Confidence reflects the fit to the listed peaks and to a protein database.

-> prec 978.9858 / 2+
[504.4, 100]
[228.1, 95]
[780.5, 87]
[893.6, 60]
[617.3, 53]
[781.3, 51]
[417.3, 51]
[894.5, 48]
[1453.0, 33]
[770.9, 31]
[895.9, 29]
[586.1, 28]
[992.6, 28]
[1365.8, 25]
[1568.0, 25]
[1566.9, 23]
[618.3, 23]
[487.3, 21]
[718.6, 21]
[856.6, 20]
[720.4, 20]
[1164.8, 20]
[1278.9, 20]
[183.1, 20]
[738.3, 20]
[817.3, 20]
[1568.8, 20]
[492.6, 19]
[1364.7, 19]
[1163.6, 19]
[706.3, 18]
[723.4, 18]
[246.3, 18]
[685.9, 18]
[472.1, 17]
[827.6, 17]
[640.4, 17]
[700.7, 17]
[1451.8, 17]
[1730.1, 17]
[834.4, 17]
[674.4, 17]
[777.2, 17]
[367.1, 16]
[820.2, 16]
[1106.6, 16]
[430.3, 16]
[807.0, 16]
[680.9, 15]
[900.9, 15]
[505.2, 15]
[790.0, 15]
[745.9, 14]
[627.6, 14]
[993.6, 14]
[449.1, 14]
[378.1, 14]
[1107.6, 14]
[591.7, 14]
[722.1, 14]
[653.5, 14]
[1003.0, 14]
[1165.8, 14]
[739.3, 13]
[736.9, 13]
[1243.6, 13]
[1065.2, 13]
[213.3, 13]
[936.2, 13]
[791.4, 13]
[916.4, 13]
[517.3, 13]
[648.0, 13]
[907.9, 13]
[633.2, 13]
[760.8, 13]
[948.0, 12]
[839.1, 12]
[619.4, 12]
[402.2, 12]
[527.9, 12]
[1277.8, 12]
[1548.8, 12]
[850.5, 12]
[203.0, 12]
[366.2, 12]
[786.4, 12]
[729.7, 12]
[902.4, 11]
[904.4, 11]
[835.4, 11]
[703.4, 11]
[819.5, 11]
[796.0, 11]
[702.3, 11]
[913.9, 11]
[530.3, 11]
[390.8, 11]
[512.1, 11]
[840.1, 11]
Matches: {"GAVYDSSNGNVIYLSGNVK": "99%"}
Calculated mass: 1955.9589 Da | Precursor error: -0.9 ppm | Share of listed intensity explained: 41% | Cleavages seen: 14 of 18 | From protein: Basal-body rod modification protein FlgD (Ccel_2044, B8I3P7) | Residues the ladder does not order: G1-V3, G16-N17, V18-K19
Assigned peaks: 246.3 = y2, 417.3 = y4, 504.4 = y5, 617.3 = y6, 780.5 = y7, 893.6 = y8, 992.6 = y9, 1106.6 = y10, 1163.6 = y11, 1277.8 = y12, 1364.7 = y13, 1451.8 = y14, 1566.9 = y15, 1730.1 = y16, 228.1 = b3, 487.3 = y5-NH3, 1548.8 = y15-H2O, 777.2 = b8-NH3, 834.4 = b9-NH3, 505.2 = y5 M+1, 618.3 = y6 M+1, 781.3 = y7 M+1, 835.4 = b9-NH3 M+1, 993.6 = y9 M+1, 1107.6 = y10 M+1, 1568.0 = y15 M+1

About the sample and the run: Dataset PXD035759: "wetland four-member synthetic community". Recorded for this sample: organism: Ruminiclostridium cellulolyticum + Desulfovibrio vulgaris + Methanospirillum hungatei + Methanosaeta concilii; strain: H10 + Hildenborough + JF-1 + GP6; material: cells (quad-culture cell pellet); medium: modified VM medium with 10 g/L cellulose. Digestion enzyme: trypsin. The peptide ions were fragmented by HCD; the mass spectrometer was LTQ Orbitrap Elite. Fragment tolerance: 0.5 m/z.